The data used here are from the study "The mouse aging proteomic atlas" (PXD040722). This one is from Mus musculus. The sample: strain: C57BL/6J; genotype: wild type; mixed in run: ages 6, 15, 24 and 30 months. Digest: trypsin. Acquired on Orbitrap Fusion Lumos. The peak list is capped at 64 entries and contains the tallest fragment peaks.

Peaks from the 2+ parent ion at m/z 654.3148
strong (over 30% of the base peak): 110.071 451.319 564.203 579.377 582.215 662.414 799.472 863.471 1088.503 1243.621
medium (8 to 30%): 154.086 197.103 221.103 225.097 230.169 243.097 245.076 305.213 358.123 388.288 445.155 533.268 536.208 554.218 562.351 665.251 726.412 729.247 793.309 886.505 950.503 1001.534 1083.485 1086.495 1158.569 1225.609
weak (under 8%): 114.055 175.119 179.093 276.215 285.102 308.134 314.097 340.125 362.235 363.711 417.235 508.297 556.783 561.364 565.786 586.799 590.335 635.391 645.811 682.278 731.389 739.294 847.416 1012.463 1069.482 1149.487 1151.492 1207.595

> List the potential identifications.
(+42.01)-AEDSHM(+15.99)QK(+304.21)
P(correct): 99%

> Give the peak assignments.
m/z 110.071: imm(H)
m/z 114.055: b(1)
m/z 197.103: internal SH-CO
m/z 225.097: internal SH
m/z 243.097: b(2)
m/z 245.076: internal ED
m/z 285.102: internal HM(+15.99)
m/z 305.213: intact tag
m/z 340.125: internal DSH
m/z 358.123: b(3)
m/z 445.155: b(4)
m/z 451.319: y(1)
m/z 533.268: y(6)²⁺
m/z 554.218: a(5)
m/z 561.364: y(2)-H2O
m/z 562.351: y(2)-NH3
m/z 564.203: b(5)-H2O
m/z 579.377: y(2)
m/z 582.215: b(5)
m/z 662.414: y(3)-CH4SO
m/z 665.251: b(6)-CH4SO
m/z 726.412: y(3)
m/z 729.247: b(6)
m/z 793.309: b(7)-CH4SO
m/z 799.472: y(4)-CH4SO
m/z 863.471: y(4)
m/z 886.505: y(5)-CH4SO
m/z 950.503: y(5)
m/z 1001.534: y(6)-CH4SO